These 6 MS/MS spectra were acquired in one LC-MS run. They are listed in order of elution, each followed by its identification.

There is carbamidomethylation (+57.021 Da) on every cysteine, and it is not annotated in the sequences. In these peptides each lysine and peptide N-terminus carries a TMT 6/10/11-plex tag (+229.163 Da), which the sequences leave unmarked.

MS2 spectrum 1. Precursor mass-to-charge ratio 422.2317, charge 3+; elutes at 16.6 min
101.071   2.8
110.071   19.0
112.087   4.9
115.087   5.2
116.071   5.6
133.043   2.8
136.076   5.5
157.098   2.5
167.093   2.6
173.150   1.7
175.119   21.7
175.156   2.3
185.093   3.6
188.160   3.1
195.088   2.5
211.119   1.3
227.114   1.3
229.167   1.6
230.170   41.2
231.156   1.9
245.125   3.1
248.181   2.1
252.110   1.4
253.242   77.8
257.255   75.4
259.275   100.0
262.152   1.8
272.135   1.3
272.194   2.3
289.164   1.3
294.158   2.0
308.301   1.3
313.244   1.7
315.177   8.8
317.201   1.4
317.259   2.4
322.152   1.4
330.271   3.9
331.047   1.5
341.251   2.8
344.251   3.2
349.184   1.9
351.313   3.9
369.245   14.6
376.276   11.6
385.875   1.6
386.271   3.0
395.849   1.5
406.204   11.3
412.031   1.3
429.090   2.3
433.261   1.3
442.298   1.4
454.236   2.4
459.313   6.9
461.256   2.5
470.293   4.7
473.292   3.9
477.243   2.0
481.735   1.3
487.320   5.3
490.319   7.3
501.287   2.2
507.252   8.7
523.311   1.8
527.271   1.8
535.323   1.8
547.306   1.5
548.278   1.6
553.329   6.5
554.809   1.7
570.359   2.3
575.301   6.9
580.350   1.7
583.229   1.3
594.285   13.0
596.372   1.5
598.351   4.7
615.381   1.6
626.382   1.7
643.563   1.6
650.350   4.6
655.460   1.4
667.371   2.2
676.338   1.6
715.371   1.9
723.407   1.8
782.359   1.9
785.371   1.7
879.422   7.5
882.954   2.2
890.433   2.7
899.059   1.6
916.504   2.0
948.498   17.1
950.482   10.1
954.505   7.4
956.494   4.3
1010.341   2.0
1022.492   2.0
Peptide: RPSTSTGSSR (90%)
Peak labels: immonium R-NH3 112.087, y1 175.119, cleaved tag 230.170, y2-NH3 245.125, y2 262.152, y3 349.184, b1 386.271, y4 406.204, y5 507.252, b3-NH3 553.329, b3 570.359, y6 594.285, y8 782.359, y9 879.422, b7 916.504

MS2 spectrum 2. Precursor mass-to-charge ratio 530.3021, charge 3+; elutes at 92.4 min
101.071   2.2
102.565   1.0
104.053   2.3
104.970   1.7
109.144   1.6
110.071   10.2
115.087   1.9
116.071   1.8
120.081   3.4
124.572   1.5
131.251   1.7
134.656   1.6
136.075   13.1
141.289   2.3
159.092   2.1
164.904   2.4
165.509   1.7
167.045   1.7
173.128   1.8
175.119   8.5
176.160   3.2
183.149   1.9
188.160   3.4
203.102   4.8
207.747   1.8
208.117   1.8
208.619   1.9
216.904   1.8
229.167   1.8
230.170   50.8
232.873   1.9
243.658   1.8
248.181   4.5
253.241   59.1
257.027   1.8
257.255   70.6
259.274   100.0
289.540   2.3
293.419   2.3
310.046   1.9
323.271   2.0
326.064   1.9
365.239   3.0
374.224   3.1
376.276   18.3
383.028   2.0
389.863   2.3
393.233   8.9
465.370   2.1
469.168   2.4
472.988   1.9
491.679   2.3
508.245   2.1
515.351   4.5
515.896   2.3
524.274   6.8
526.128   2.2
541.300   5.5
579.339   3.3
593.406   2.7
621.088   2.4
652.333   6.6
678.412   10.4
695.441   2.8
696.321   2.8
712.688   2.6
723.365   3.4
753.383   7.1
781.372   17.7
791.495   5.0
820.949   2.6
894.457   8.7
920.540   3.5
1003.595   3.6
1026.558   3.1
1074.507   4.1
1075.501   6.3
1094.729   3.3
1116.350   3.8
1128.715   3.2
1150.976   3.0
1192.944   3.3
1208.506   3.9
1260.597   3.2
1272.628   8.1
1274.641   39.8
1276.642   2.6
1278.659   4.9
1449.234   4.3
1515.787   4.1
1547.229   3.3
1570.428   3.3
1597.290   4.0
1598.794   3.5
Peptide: YMQEIYRK (98%)
Peak labels: immonium Q 101.071, immonium M 104.053, immonium Y 136.075, cleaved tag 230.170, a1 365.239, y1 376.276, b1 393.233, y2-NH3 515.351, b2 524.274, b3 652.333, y3-NH3 678.412, y3 695.441, a4 753.383, b4 781.372, y4-NH3 791.495, b5 894.457, y5-NH3 920.540

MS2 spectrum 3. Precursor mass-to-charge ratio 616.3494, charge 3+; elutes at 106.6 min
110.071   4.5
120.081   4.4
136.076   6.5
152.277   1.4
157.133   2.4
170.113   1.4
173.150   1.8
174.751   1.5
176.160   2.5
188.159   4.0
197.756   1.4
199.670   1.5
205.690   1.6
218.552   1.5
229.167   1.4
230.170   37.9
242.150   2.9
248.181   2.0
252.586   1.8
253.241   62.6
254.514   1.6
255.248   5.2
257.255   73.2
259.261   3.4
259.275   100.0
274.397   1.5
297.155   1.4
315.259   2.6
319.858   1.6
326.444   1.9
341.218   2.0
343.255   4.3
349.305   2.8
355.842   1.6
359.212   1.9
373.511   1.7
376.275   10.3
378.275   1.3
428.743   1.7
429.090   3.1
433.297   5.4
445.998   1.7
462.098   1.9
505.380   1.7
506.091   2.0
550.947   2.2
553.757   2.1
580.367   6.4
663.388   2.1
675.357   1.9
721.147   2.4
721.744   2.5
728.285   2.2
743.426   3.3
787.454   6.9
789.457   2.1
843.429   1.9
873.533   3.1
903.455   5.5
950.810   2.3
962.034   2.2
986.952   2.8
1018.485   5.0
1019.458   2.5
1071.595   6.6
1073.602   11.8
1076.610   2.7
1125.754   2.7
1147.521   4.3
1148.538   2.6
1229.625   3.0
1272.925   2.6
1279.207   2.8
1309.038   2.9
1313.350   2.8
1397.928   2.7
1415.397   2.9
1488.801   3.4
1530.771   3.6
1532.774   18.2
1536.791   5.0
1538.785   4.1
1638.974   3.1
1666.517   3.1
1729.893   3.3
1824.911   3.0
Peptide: LKEDCYFGK (90%)
Peak labels: immonium F 120.081, immonium Y 136.076, cleaved tag 230.170, a1 315.259, b1 343.255, y1 376.275, y2 433.297, y3 580.367, y4 743.426, y5 903.455, y6 1018.485, y7 1147.521

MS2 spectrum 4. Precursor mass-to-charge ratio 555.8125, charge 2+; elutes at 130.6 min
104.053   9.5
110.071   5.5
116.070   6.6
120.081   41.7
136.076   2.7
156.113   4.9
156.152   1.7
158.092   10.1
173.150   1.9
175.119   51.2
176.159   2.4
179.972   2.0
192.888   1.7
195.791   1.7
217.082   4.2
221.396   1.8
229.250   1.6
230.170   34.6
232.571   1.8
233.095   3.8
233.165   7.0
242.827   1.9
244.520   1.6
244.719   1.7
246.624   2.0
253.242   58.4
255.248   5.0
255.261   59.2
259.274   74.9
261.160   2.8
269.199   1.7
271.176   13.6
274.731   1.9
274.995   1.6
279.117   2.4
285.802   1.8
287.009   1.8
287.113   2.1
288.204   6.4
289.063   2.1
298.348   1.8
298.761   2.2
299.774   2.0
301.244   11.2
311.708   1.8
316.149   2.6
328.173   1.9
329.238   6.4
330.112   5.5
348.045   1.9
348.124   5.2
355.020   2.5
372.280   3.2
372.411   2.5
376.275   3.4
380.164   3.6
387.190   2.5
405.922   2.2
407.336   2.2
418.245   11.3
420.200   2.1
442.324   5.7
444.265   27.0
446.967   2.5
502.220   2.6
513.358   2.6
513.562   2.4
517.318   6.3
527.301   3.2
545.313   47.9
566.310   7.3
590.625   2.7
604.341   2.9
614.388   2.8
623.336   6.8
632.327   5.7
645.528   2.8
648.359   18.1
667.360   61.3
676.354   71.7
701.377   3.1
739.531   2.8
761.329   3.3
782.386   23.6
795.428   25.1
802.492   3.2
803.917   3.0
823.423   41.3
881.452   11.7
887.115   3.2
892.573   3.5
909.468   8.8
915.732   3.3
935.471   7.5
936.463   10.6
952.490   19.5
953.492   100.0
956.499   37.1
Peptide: VDTMFLR (99%)
Peak labels: immonium M 104.053, immonium F 120.081, y1-NH3 158.092, y1 175.119, internal DT 217.082, cleaved tag 230.170, internal TM 233.095, internal FL-CO 233.165, internal FL 261.160, y2-NH3 271.176, internal MF 279.117, y2 288.204, a1 301.244, b1 329.238, internal DTM-H2O 330.112, internal DTM 348.124, internal TMF 380.164, y3-NH3 418.245, b2 444.265, a3 517.318, b3-H2O 527.301, b3 545.313, y4 566.310, a4 648.359, y5 667.360, b4 676.354, y6 782.386, a5 795.428, b5 823.423

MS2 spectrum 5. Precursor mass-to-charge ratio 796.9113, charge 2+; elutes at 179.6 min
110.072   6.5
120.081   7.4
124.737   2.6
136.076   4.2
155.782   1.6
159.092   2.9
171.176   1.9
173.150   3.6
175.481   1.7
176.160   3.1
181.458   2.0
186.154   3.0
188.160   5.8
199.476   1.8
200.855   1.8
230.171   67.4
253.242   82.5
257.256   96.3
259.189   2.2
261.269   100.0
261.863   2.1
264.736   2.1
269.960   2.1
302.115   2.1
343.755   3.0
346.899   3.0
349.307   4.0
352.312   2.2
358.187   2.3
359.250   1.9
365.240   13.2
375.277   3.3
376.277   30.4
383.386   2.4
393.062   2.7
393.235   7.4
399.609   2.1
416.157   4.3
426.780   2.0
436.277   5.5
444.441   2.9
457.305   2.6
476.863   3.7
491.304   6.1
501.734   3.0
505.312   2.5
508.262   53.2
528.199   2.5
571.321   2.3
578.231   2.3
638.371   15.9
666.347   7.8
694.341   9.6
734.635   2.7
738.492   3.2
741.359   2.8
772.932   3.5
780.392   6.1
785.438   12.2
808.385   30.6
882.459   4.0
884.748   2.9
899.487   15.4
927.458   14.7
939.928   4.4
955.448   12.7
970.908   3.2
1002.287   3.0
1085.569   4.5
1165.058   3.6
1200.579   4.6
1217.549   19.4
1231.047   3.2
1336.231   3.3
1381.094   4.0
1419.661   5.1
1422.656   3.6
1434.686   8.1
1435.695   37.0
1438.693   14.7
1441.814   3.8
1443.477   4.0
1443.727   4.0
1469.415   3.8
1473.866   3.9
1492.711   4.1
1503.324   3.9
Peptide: YDWNFFDK (99%)
Peak labels: immonium F 120.081, immonium Y 136.076, immonium W 159.092, cleaved tag 230.171, y1-NH3 359.250, a1 365.240, y1 376.277, b1 393.235, internal DWN 416.157, y2 491.304, b2 508.262, y3 638.371, a3 666.347, b3 694.341, a4 780.392, y4 785.438, b4 808.385, y5-NH3 882.459, y5 899.487, a5 927.458, b5 955.448, y6 1085.569, y7 1200.579, b7 1217.549

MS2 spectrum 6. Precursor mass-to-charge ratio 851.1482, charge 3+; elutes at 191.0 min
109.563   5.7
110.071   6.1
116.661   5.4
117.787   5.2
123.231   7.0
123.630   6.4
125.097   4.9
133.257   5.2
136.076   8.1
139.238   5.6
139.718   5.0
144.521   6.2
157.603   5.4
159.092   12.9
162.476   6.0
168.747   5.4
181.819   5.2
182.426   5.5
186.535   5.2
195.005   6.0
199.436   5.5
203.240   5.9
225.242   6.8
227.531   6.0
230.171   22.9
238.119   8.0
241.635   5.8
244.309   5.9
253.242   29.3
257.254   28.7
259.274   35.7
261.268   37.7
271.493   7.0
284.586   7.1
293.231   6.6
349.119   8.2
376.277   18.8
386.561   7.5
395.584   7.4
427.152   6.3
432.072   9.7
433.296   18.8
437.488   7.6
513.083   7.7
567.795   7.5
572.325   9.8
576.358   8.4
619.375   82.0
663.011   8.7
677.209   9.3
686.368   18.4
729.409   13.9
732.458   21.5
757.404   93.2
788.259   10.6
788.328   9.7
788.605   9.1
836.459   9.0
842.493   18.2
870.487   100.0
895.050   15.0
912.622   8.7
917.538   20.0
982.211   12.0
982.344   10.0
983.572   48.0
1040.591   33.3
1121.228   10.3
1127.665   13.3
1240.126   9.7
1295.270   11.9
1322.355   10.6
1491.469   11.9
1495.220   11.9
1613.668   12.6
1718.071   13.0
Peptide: VQDNAIIGPTEGPLGQIWGK (99%)
Peak labels: immonium W 159.092, cleaved tag 230.171, y1 376.277, y2 433.296, b3 572.325, y3 619.375, b4 686.368, a5 729.409, y4 732.458, b5 757.404, a6 842.493, b6 870.487, y6 917.538, b7 983.572, b8 1040.591, y8 1127.665

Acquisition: Sample from Mytilus galloprovincialis. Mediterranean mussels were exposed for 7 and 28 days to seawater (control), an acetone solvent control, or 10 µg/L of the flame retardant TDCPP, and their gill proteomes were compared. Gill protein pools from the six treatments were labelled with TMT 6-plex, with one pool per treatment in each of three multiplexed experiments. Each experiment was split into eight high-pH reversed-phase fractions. Conditions of this sample: run type: fraction series; material: gills; mixed conditions: control, solvent control (acetone) and TDCPP 10 µg/L at 7 and 28 days; extract: high pH reversed-phase peptide fraction; fraction: fraction 6. The digest was prepared with trypsin. These spectra were measured on LTQ Orbitrap Elite.